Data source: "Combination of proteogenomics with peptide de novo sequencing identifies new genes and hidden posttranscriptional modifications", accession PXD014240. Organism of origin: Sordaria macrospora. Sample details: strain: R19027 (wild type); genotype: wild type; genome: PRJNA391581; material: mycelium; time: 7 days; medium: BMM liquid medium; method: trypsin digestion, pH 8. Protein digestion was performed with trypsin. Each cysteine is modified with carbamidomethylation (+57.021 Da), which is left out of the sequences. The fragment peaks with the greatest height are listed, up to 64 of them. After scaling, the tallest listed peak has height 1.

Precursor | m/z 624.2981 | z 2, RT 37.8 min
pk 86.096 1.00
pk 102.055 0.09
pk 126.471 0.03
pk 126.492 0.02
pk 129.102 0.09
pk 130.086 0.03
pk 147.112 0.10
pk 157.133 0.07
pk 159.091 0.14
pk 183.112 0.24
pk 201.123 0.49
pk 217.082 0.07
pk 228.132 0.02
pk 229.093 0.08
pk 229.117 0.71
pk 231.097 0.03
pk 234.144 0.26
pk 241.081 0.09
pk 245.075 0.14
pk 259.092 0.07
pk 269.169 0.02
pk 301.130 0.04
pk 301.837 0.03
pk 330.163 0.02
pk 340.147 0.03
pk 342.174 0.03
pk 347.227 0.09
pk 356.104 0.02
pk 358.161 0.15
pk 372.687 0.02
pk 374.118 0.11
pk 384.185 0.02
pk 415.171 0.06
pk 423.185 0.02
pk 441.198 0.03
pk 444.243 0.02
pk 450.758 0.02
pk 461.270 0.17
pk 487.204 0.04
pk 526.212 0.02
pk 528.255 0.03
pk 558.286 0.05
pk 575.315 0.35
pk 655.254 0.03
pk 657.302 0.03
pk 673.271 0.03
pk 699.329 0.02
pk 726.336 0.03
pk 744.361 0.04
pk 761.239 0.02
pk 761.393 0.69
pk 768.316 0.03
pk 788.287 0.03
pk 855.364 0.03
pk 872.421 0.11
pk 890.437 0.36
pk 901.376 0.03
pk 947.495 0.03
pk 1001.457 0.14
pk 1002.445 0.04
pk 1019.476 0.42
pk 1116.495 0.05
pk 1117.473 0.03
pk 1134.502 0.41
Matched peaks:
* 86.096 = Imm-L/I
* 102.055 = Imm-E
* 129.102 = y1-H2O
* 130.086 = y1-NH3
* 147.112 = y1
* 159.091 = Imm-W
* 201.123 = a2
* 217.082 = internal DE-CO
* 228.132 = internal NL
* 229.093 = internal NN
* 229.117 = b2
* 231.097 = internal EE-CO
* 234.144 = y2
* 241.081 = internal EE-H2O
* 245.075 = internal DE
* 259.092 = internal EE
* 301.130 = internal WN
* 330.163 = a3
* 340.147 = b3-H2O
* 342.174 = internal NNL
* 347.227 = y3
* 358.161 = b3
* 372.687 = y6-NH3++
* 374.118 = internal DEE
* 415.171 = internal WNN
* 444.243 = y4-NH3
* 461.270 = y4
* 487.204 = b4
* 528.255 = internal WNNL
* 558.286 = y5-NH3
* 575.315 = y5
* 673.271 = b5
* 744.361 = y6-NH3
* 761.393 = y6
* 872.421 = y7-H2O
* 890.437 = y7
* 901.376 = b7
* 1001.457 = y8-H2O
* 1002.445 = y8-NH3
* 1019.476 = y8
* 1116.495 = y9-H2O
* 1117.473 = y9-NH3
* 1134.502 = y9
Candidate peptides:
1) LDEEWNNLSK, secure
Mods: none
Chemical formula: C54H82N14O20
Theoretical neutral mass: 1246.5830 Da
Mass error: -1.1 ppm
Explained intensity: 90%
Measured neutral mass: 1246.582 Da
Order not shown by the fragments: none